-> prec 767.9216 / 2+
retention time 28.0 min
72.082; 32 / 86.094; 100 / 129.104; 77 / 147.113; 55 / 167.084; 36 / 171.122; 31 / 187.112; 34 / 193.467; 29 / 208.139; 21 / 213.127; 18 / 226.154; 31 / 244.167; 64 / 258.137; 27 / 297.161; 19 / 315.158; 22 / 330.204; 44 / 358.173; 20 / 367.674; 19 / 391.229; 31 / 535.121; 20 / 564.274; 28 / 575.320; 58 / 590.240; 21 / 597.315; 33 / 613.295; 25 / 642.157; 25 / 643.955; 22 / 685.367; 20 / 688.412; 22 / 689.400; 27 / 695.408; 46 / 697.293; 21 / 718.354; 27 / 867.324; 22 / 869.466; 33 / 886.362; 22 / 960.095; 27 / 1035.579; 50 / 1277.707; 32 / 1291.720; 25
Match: KEELSFLLPSFPK
Confidence in the match: fairly high, 90%
Theoretical neutral mass: 1533.8443 Da | Precursor mass error: -10.2 ppm | Share of listed intensity explained: 43% | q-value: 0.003 | Measured neutral mass: 1533.829 Da
Assignments: imm(L/I) (86.09), y1-H2O (129.10), y1 (147.11), y2-H2O (226.15), y2 (244.17), b2 (258.14), y3 (391.23), y5 (575.32), y6 (688.41), y9 (1035.58), y11 (1277.71), b11 (1291.72)

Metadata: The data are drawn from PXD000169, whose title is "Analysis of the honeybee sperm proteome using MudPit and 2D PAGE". The sample under study is from Apis mellifera. The sample: material: sperm; time: adult male, 2-3 weeks after emergence; method: MudPIT, strong cation exchange then C18, Agilent QTOF. Digestion was done with trypsin.